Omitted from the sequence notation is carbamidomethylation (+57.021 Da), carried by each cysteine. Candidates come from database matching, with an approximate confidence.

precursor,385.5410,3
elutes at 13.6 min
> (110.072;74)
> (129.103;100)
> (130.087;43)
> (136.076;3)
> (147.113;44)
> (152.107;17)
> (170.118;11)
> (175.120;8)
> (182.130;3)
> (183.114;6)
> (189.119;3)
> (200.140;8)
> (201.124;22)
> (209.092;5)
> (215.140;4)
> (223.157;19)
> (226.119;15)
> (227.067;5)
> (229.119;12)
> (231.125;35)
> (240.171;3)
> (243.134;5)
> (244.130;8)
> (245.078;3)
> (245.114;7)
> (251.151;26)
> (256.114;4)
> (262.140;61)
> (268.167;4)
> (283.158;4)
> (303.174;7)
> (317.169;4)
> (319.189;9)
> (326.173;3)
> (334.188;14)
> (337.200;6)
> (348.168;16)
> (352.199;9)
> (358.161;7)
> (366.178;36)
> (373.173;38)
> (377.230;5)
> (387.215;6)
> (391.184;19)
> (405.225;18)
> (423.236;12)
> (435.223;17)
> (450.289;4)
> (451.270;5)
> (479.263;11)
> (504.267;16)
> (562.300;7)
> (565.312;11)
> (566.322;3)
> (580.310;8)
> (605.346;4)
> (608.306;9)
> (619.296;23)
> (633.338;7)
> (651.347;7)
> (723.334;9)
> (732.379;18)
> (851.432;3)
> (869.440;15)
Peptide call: AK[+86.0368]HLDIEDK
How sure: fairly confident, 85%
Could also be: -
Error: +2.8 ppm; Share of listed intensity explained: 74%
Explained peaks: y1 = 147.113, y2 = 262.140, y3 = 391.184, y4 = 504.267, y5 = 619.296, y6 = 732.379, y7 = 869.440, y7++ = 435.223, b3 = 423.236, b5 = 651.347, y1-H2O = 129.103, y1-NH3 = 130.087, y2-H2O = 244.130, y2-NH3 = 245.114, y3-H2O = 373.173, y7-H2O = 851.432, b2-H2O = 268.167, b3-H2O = 405.225, b5-H2O = 633.338, b5-H2O++ = 317.169, int LD-CO = 201.124, int IE-CO = 215.140, int HL-CO = 223.157, int ED-H2O = 227.067, int LD = 229.119, int IE = 243.134, int ED = 245.078, int HL = 251.151, int K[+86.0368]H = 352.199, int DIE = 358.161, int HLD = 366.178, int HLDI = 479.263, int K[+86.0368]HLD = 580.310, H immonium = 110.072

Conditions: Source species: Mus musculus. Digested with trypsin. MS2 spectra: HCD, acquired on Q Exactive Plus.